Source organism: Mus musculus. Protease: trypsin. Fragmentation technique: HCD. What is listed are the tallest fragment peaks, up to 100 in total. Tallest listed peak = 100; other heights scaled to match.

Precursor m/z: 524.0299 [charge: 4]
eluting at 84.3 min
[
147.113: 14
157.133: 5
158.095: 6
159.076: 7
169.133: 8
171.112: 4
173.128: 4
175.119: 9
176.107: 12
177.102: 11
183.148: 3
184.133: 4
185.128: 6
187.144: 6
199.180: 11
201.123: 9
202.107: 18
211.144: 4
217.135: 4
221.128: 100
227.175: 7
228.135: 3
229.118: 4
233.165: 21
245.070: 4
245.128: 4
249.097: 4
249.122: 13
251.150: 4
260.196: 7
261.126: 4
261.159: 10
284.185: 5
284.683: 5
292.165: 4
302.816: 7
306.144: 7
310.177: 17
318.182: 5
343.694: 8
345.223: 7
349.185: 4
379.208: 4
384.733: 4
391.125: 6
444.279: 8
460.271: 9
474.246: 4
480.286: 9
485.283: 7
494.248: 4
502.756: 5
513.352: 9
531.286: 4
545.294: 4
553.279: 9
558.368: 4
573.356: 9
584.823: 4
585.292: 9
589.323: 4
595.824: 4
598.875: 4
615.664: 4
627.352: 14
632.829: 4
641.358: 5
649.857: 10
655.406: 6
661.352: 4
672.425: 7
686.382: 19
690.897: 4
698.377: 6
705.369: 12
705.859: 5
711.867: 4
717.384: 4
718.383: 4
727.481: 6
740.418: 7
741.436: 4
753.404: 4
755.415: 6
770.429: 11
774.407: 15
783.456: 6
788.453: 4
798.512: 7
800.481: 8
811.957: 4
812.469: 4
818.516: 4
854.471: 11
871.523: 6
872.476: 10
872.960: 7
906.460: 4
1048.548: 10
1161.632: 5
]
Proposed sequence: TFTGFLQHLGHNLFGLYK
Est. probability: 0.99
Modifications: none; Elemental formula: C101H145N25O24; Precursor mass error: +0.5 ppm; Intensity explained: 33%; Order taken from the database: T1-F2, G4-F5, L6-Q7, G10-H11, N12-L13, G15-L16
Assigned peaks: y1+ at 147.11, y2+ at 310.18, y4+ at 480.29, y5+ at 627.35, y7+ at 854.47, y9+ at 1048.55, y10+ at 1161.63, y11++ at 649.86, y13++ at 770.43, y15++ at 872.48, y16+++ at 615.66, b2+ at 249.12, y2-H2O+ at 292.17, y12-NH3++ at 705.37, a2+ at 221.13, internal-FTG at 306.14, internal-GFL at 318.18, internal-LQH at 379.21